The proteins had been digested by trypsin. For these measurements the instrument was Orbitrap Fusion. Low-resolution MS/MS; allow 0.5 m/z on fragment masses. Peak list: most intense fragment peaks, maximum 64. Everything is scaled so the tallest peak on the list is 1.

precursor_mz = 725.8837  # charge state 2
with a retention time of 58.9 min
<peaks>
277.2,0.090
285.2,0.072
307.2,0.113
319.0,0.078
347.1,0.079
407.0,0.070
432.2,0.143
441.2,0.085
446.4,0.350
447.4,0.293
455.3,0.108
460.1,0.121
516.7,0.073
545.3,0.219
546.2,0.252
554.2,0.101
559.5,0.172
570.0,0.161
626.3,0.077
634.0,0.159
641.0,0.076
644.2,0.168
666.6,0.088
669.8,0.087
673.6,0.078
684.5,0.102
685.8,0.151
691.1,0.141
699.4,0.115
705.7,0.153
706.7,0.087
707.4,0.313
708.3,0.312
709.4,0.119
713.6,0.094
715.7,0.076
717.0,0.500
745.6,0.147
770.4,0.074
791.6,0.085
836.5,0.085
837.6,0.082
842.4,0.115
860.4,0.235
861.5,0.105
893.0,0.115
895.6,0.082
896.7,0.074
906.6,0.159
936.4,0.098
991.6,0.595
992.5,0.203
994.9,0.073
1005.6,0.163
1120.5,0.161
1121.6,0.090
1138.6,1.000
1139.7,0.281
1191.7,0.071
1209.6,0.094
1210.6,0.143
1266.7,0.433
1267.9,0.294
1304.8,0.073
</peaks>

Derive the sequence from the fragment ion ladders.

The 2+ precursor ion, m/z 725.8837, has neutral mass 1449.753 Da.

y series, reading in from the C-terminus, initial value water plus a proton (19.018):
y ion 446.4: +427.4 = a gap (residues unknown)
y ion 545.3: +98.9 = V
y ion 644.2: +98.9 = V
y ion 745.6: +101.4 = T
y ion 860.4: +114.8 = D
y ion 991.6: +131.2 = M
y ion 1138.6: +147.0 = F
y ion 1209.6: +71.0 = A
y ion 1266.7: +57.1 = G
Difference between MH+ and the last y ion: 184.1 = a gap that may be A + L/I, or P + S (this step gives no order)

The b series is read from the N-terminus and starts from a proton (1.007):
b ion 460.1: +459.1 = a gap (residues unknown)
b ion 906.6: +446.5 = a gap (residues unknown)
b ion 1005.6: +99.0 = V
b ion 1120.5: +114.9 = D
b ion 1304.8: +184.3 = a gap that may be A + L/I, or P + S (this step gives no order)
Between the last b ion and the whole peptide (MH+ - H2O): 127.9 = K/Q

These singly charged ions give only part of the sequence: {184.1}GAFMDTVVD{184.3}(K/Q).

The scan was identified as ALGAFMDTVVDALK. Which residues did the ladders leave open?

Gap 184.1 -> AL (184.121)
Gap 184.3 -> AL (184.121)
The whole peptide comes to 1449.754 Da, against 1449.753 measured.

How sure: 99%
Interpreted peaks: a4 (285.2), a5 (432.2), y4 (446.4), b5 (460.1), y5 (545.3), y10++ (570.0), y6-H2O (626.3), y12++ (634.0), y6 (644.2), precursor-H2O++ (717.0), y7 (745.6), y8-H2O (842.4), y8 (860.4), y8 isotope (861.5), b9 (906.6), y9 (991.6), y9 isotope (992.5), b10 (1005.6), b11 (1120.5), b11 isotope (1121.6), y10 (1138.6), y10 isotope (1139.7), y11 (1209.6), y12 (1266.7), y12 isotope (1267.9), b13 (1304.8)